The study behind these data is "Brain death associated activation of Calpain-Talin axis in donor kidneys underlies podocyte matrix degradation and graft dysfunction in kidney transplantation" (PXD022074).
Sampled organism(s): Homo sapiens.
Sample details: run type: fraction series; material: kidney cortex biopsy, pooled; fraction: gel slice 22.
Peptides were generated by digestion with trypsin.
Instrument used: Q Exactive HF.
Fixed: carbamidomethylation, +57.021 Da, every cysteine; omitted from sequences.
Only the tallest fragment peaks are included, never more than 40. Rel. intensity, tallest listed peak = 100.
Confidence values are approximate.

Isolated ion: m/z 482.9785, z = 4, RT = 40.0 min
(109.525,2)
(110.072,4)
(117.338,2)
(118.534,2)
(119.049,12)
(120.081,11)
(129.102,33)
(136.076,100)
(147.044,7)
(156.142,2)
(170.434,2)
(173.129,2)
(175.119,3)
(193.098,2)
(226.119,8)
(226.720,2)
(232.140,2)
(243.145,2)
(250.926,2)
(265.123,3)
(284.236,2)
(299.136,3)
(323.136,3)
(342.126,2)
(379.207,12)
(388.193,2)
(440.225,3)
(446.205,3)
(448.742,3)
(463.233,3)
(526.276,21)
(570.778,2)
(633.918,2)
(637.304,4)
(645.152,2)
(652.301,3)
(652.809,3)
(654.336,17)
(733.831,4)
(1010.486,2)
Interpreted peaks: 175.119 -> y1+ +R; 232.140 -> y2+ +G; 379.207 -> y3+ +F; 526.276 -> y4+ +F; 654.336 -> y5+ +Q; 448.742 -> y7++ +NK; 570.778 -> y9++ +ED; 652.301 -> y10++ +Y; 733.831 -> y11++ +Y; 463.233 -> b4+; 637.304 -> y5-NH3+; 440.225 -> y7-NH3++; 446.205 -> b4-NH3+; 193.098 -> a2+; 243.145 -> int(NK); 120.081 -> F immonium; 136.076 -> Y immonium
Possible peptides:
  YGNKYYEDNKQFFGR, 99%
Elemental formula: C89H121N23O26
Monoisotopic mass: 1927.8853 Da
Precursor mass error: -0.2 ppm
Bonds covered: 9 of 14
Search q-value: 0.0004
Organism: Homo sapiens